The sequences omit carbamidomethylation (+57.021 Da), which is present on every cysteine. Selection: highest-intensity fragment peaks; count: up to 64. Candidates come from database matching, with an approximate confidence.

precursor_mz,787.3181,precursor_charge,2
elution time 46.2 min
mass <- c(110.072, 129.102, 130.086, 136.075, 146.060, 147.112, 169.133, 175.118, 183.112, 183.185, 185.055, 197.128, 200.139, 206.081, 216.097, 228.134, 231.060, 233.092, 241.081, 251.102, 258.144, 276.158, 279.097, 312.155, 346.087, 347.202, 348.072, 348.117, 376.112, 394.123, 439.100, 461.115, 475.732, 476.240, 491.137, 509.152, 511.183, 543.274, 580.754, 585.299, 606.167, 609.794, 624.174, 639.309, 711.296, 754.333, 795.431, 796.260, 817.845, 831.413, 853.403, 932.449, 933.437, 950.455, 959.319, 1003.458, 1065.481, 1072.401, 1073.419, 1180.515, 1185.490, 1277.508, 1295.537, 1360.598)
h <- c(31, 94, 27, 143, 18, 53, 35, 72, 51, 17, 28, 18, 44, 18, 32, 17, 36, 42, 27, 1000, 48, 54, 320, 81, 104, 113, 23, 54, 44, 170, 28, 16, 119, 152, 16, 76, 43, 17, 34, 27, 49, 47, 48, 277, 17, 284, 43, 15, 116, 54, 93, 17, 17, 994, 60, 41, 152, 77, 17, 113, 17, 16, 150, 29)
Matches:
1. DYDDDPVDYEATR [99%]
Chemical formula: C66H92N16O29 | From protein: Polyglutamine-binding protein 1 (PQBP1, O60828) | Precursor neutral mass: 1572.622 Da | Stretches of unproven order: D1-Y2, A11-T12
Marked peaks: y1 at 175.118; y3 at 347.202; y4 at 476.240; y5 at 639.309; y6 at 754.333; y7 at 853.403; y8 at 950.455; y8++ at 475.732; y9 at 1065.481; y10 at 1180.515; y11 at 1295.537; b2 at 279.097; b3 at 394.123; b4 at 509.152; b5 at 624.174; y8-H2O at 932.449; y8-NH3 at 933.437; b3-H2O at 376.112; b4-H2O at 491.137; b5-H2O at 606.167; a2 at 251.102; PV-CO internal at 169.133; PV internal at 197.128; DD internal at 231.060; DPV internal at 312.155; DDD internal at 346.087; immonium Y at 136.075

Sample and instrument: This sample is of Homo sapiens origin. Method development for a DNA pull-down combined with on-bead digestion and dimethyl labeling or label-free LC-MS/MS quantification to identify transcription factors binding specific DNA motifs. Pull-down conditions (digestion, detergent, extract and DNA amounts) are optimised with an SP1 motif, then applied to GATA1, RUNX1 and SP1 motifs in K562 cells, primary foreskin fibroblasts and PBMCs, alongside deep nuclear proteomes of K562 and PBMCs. Recorded for this sample: strain: K562; treatment: none (nuclear proteome); extract: nuclear extract, FASP digest; method: label-free, SAX fractionation; fraction: SAX pH 3. Fragmentation type: HCD.